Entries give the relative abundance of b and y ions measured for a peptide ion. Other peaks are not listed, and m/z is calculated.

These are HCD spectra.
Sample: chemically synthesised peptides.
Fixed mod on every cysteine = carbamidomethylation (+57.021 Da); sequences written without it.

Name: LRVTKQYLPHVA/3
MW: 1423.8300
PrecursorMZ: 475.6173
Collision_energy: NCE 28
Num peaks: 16
189.123 15 y2+
299.705 2 b5++
326.182 5 y3+
363.735 13 b6++
414.224 3 y7++
423.235 32 y4+
445.266 8 b7++
501.808 8 b8++
536.319 12 y5+
550.335 20 b9++
598.404 31 b5+
618.864 100 b10++
699.382 14 y6+
726.462 2 b6+
827.441 2 y7+
1002.609 2 b8+

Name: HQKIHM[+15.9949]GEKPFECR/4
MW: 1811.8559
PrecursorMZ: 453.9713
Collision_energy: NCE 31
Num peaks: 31
175.119 15 y1+
254.156 2 b4++
266.125 27 b2+
322.685 55 b5++
335.150 43 y2+
354.660 95 y5++
394.220 7 b3+
396.203 6 b6++
401.541 9 b10+++
418.708 9 y6++
424.713 4 b7++
436.194 13 y10+++
450.564 5 b11+++
464.192 60 y3+
473.888 2 y11+++
483.229 4 y7++
493.578 2 b12+++
507.304 17 b4+
511.740 25 y8++
516.587 13 y12+++
546.922 2 b13+++
559.273 8 y13+++
585.258 24 y9++
611.261 77 y4+
644.363 5 b5+
653.787 9 y10++
708.313 100 y5+
710.329 14 y11++
836.408 5 y6+
838.406 2 y13++
1022.472 4 y8+

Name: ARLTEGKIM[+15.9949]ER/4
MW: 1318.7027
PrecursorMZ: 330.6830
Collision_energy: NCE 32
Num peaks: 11
175.119 61 y1+
228.146 100 b2+
304.162 25 y2+
341.230 23 b3+
346.692 10 y5++
375.202 15 y6++
442.277 13 b4+
451.197 23 y3+
564.281 46 y4+
692.376 7 y5+
749.397 6 y6+

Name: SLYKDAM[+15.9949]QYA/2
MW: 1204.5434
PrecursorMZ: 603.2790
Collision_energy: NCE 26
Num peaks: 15
201.123 46 b2+
253.118 40 y2+
364.187 5 b3+
381.177 4 y3+
413.194 10 b7++
477.223 31 b8++
503.221 3 y8++
528.212 4 y4+
558.755 10 b9++
607.309 3 b5+
678.346 11 b6+
825.381 49 b7+
842.371 15 y7+
953.440 100 b8+
1005.435 39 y8+

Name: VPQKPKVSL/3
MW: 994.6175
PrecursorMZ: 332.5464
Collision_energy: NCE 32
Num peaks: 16
132.102 34 y1+
197.128 4 b2+
219.134 52 y2+
272.179 3 y5++
275.671 29 b5++
318.202 4 y3+
325.187 100 b3+
339.719 16 b6++
446.297 17 y4+
448.782 18 y8++
453.282 13 b4+
543.350 74 y5+
550.335 20 b5+
671.445 37 y6+
678.430 9 b6+
799.504 9 y7+

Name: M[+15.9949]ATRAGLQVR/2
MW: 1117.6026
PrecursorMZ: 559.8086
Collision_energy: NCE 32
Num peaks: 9
175.119 100 y1+
219.080 13 b2+
274.187 16 y2+
400.248 11 y7++
486.291 27 y9++
572.352 32 y5+
643.389 48 y6+
845.430 12 b8+
944.498 20 b9+

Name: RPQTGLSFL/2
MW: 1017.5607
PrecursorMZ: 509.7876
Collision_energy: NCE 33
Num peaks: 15
132.102 44 y1+
254.161 7 b2+
270.648 3 b5++
279.170 39 y2+
327.190 3 b6++
366.202 2 y3+
370.706 9 b7++
382.220 5 b3+
444.240 2 b8++
483.267 4 b4+
540.289 19 b5+
637.356 1 y6+
653.373 37 b6+
740.405 100 b7+
887.473 43 b8+

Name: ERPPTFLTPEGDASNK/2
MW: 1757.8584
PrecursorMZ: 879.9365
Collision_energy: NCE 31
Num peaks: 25
147.113 25 y1+
261.156 37 y2+
286.151 60 b2+
348.188 38 y3+
419.225 53 y4+
534.252 8 y5+
581.304 6 b5+
591.273 29 y6+
728.373 22 b6+
737.365 29 y14++
749.862 7 b14++
806.884 7 b15++
815.415 30 y15++
817.369 69 y8+
841.457 34 b7+
918.416 28 y9+
942.504 92 b8+
1031.500 10 y10+
1168.600 40 b10+
1225.621 15 b11+
1340.648 100 b12+
1411.685 31 b13+
1473.722 54 y14+
1498.717 28 b14+
1612.760 21 b15+

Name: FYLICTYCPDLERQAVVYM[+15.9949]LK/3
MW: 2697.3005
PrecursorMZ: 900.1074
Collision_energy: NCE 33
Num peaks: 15
147.113 10 y1+
260.197 10 y2+
311.139 100 b2+
407.232 7 y3+
424.223 37 b3+
570.296 12 y4+
669.364 7 y5+
683.382 3 y11++
789.421 11 y13++
869.437 18 y14++
950.968 15 y15++
1001.492 21 y16++
1081.508 26 y17++
1138.050 8 y18++
1194.592 4 y19++

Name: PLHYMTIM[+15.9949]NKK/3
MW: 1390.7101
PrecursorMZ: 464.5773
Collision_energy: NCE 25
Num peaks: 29
147.113 8 y1+
211.144 13 b2+
256.137 5 b4++
268.647 4 y4++
275.208 3 y2+
321.657 8 b5++
325.189 7 y5++
348.203 19 b3+
372.181 13 b6++
375.713 8 y6++
389.251 7 y3+
428.723 2 b7++
441.233 4 y7++
502.241 1 b8++
511.266 20 b4+
522.764 22 y8++
536.286 36 y4+
591.294 100 y9++
623.310 3 b10++
642.307 10 b5+
647.836 34 y10++
649.370 16 y5+
743.354 19 b6+
750.418 26 y6+
856.439 2 b7+
881.458 9 y7+
1003.474 1 b8+
1044.522 6 y8+
1117.517 1 b9+

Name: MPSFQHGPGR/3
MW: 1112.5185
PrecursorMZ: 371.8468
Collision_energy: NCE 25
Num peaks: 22
165.100 2 y3++
175.119 3 y1+
193.611 1 y4++
229.101 1 b2+
232.140 1 y2+
262.140 10 y5++
316.133 1 b3+
326.170 3 y6++
329.193 15 y3+
364.663 1 b6++
386.215 46 y4+
393.174 1 b7++
399.704 16 y7++
443.220 51 y8++
463.201 1 b4+
470.211 1 b9++
491.746 100 y9++
523.274 32 y5+
591.260 1 b5+
651.332 13 y6+
798.401 9 y7+
885.433 10 y8+

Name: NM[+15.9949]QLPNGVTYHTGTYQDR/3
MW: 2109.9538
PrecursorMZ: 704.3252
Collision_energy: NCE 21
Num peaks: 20
175.119 4 y1+
262.086 42 b2+
390.144 35 b3+
489.225 3 y8++
503.228 72 b4+
570.757 2 y9++
581.268 2 y4+
621.281 8 y10++
636.296 2 b11++
682.315 2 y5+
686.819 4 b12++
699.326 47 y12++
715.330 2 b13++
739.337 3 y6+
804.874 100 y14++
840.385 6 y7+
861.416 22 y15++
870.414 3 b8+
925.445 25 y16++
977.444 2 y8+

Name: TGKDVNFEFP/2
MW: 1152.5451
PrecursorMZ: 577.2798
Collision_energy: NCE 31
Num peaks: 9
116.071 100 y1+
263.139 36 y2+
402.198 6 b4+
446.214 5 b8++
501.267 9 b5+
615.310 13 b6+
762.378 18 b7+
891.421 29 b8+
1038.489 13 b9+